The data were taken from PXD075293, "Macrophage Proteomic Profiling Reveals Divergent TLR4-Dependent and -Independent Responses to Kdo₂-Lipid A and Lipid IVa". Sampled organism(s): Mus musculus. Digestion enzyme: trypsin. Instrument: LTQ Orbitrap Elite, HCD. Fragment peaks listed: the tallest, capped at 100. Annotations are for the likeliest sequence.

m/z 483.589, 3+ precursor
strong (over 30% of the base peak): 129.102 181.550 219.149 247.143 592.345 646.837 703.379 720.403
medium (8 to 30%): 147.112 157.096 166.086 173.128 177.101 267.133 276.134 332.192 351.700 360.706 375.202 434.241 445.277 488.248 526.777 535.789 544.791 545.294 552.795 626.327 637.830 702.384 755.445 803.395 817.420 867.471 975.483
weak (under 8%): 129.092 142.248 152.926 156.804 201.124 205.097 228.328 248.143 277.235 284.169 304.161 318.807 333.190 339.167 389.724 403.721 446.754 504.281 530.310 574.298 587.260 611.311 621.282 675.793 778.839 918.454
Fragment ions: 147.112 (y1); 284.169 (y2); 530.310 (y4); 817.420 (y7); 918.454 (y8); 975.483 (y9); 488.248 (y9++); 544.791 (y10++); 646.837 (y12++); 157.096 (b2); 535.789 (y10-H2O++); 637.830 (y12-H2O++); 129.102 (a2); 375.202 (int GFLG); 545.294 (y10++ isotope)
Proposed sequence: GVGFLGTGTEVFHK (firm)
Molecular formula: C67H101N17O19; Explained intensity: 28%; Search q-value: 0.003; From protein: Cis-aconitate decarboxylase (Acod1, P54987); Precursor neutral mass: 1447.745 Da; Stretches of unproven order: G1-V2, G3-F4, G8-E10, V11-F12